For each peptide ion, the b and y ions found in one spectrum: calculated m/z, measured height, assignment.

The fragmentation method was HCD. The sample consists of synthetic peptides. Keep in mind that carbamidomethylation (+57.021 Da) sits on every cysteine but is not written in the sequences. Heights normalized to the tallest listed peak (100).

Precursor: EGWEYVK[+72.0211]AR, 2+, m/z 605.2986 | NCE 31
175.119 38 y1
246.156 25 y2
273.174 3 y4++
354.706 1 y5++
373.151 12 b3
419.227 1 y6++
446.272 56 y3
502.193 10 b4
512.267 1 y7++
518.243 1 b8++
540.777 1 y8++
545.341 68 y4
708.404 100 y5
764.325 1 b6
837.446 65 y6
1023.526 5 y7
1035.478 1 b8
1080.547 4 y8

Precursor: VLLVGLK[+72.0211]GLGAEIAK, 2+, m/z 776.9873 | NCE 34
147.113 49 y1
213.160 100 b2
218.150 14 y2
326.244 40 b3
331.234 10 y3
460.277 7 y4
531.314 5 y5
588.335 14 y6
701.419 7 y7
758.441 26 y8
958.557 8 y9

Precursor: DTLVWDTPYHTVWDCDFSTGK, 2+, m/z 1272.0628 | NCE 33
147.113 15 y1
204.134 43 y2
217.082 41 b2
305.182 40 y3
330.166 100 b3
392.214 44 y4
429.234 46 b4
539.282 36 y5
615.314 13 b5
654.309 11 y6
726.814 10 y12++
814.340 35 y7
831.388 8 b7
856.872 14 y14++
907.396 11 y15++
929.367 27 y8
1057.949 8 y17++
1107.484 5 y18++
1115.446 45 y9
1214.515 19 y10
1228.563 10 b10
1315.562 34 y11
1428.679 6 b12
1452.621 15 y12
1615.685 5 y13
1712.737 28 y14
1813.785 9 y15

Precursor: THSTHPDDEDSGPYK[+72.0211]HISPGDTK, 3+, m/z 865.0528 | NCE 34
147.113 45 y1
239.114 84 b2
248.160 98 y2
326.146 34 b3
427.194 16 b4
517.262 100 y5
564.253 49 b5
604.294 86 y6
717.378 31 y7
854.437 43 y8
870.361 18 b15++
1173.499 18 b21++

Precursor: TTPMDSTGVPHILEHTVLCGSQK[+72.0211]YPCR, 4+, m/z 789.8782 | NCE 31
203.103 100 b2
216.605 16 y3++
514.246 5 y12+++
546.223 3 b5
614.266 11 y9++
678.336 11 y16+++
697.340 4 b19+++
720.342 2 y11++
734.303 9 b7
808.891 2 b15++
909.439 4 y23+++
965.491 16 b18++
985.470 10 y25+++
987.445 2 b10
1010.472 16 y7
1019.153 13 y26+++
1045.506 20 b19++
1067.494 12 y8
1074.017 6 b20++
1117.533 39 b21++
1183.591 12 y19++
1477.702 14 y25++

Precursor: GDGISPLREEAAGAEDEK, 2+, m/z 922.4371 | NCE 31
147.113 67 y1
173.056 71 b2
230.077 4 b3
276.155 100 y2
391.182 28 y3
430.193 1 b5
520.225 33 y4
598.799 1 b12++
719.321 1 y7
727.350 2 b15++
751.360 1 y14++
796.431 1 b8
836.413 32 y16++
1048.443 1 y10
1054.516 1 b10
1196.591 1 b12
1324.649 24 b14
1414.681 1 y13
1453.692 9 b15
1568.719 38 b16
1697.761 10 b17

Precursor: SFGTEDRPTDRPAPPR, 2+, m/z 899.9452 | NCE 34
175.119 32 y1
272.172 14 y2
369.224 12 y3
503.775 16 y9++
537.314 40 y5
581.826 85 y10++
693.415 88 y6
793.348 10 b7
812.889 10 b15++
1006.543 6 y9
1106.475 100 b10
1262.576 6 b11

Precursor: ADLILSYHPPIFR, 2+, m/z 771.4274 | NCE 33
175.119 27 y1
187.071 4 b2
300.155 59 b3
322.187 5 y2
383.722 5 y6++
413.239 17 b4
457.243 2 b8++
508.769 6 y8++
532.324 14 y4
565.311 8 y9++
613.356 6 b6
621.853 3 y10++
629.377 100 y5
678.395 3 y11++
735.909 5 y12++
766.436 36 y6
913.478 6 b8
929.499 21 y7
1016.531 58 y8
1129.615 57 y9
1242.699 8 y10

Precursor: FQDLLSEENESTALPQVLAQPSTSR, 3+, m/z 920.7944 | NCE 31
175.119 11 y1
262.151 3 y2
274.145 4 y5++
276.134 12 b2
363.199 1 y3
391.161 16 b3
450.231 2 y4
504.245 14 b4
547.283 65 y5
592.325 35 y11++
617.329 23 b5
648.867 1 y12++
675.342 30 y6
704.361 5 b6
746.379 55 y7
833.404 5 b7
859.463 38 y8
899.968 2 y17++
958.532 27 y9
962.447 8 b8
1029.011 2 y19++
1086.590 16 y10
1183.643 100 y11
1205.532 2 b10
1296.727 7 y12
1464.649 2 b13
1577.733 4 b14

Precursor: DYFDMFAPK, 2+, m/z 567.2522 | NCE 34
147.113 16 y1
244.166 100 y2
279.098 24 b2
315.203 25 y3
426.166 3 b3
462.271 11 y4
593.312 19 y5
708.339 32 y6
855.407 50 y7